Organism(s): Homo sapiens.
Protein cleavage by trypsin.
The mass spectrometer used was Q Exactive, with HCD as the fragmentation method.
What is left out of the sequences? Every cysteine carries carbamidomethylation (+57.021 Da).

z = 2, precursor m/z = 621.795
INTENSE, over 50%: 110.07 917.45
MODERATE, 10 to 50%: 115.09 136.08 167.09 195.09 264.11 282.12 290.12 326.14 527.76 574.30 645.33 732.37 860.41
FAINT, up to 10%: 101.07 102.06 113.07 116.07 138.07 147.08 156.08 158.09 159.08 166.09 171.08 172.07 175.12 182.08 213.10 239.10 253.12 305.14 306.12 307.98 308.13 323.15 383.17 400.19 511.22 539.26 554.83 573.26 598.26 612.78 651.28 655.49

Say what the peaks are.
[(110.07, "H immonium"), (917.45, "y10+"), (527.76, "y11++"), (574.30, "y6+"), (732.37, "y8+"), (195.09, "int(HG)"), (326.14, "b3+"), (645.33, "y7+"), (860.41, "y9+"), (167.09, "int(HG-CO)"), (383.17, "b4+"), (308.13, "b3-H2O+"), (175.12, "y1+"), (598.26, "b6+"), (651.28, "b7-H2O+"), (158.09, "y1-NH3+"), (323.15, "int(HGQ)"), (511.22, "b5+"), (612.78, "parent-H2O++"), (101.07, "Q immonium"), (159.08, "int(SA)"), (171.08, "b2-H2O+")]

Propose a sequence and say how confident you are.
STHGQSAPSTGGR
Certainty: firm